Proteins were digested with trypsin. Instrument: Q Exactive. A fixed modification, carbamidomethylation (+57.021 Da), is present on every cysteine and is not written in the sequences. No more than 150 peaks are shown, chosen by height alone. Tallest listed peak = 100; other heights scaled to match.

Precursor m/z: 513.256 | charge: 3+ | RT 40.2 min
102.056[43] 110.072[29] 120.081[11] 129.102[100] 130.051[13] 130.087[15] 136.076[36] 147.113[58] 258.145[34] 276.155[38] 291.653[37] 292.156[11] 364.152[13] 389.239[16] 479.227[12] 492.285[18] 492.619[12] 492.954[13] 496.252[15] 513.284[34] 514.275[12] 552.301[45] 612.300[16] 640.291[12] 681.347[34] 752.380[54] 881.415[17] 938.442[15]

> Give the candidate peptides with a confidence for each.
KAAQNSGEAEYIEK, 99%

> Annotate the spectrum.
y1 at 147.113 | y2 at 276.155 | y3 at 389.239 | y4 at 552.301 | y5 at 681.347 | y6 at 752.380 | y7 at 881.415 | y8 at 938.442 | y1-H2O at 129.102 | y1-NH3 at 130.087 | y2-H2O at 258.145 | b5-NH3 at 496.252 | b6-H2O 2+ at 291.653 | int AEY at 364.152 | imm(E) at 102.056 | imm(Y) at 136.076 | b6-H2O 2+ M+1 at 292.156

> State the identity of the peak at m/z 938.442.
The identity of the m/z 938.442 peak is y8: the last 8 residues (GEAEYIEK), charge 1+.

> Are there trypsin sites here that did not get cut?
1 (after K1).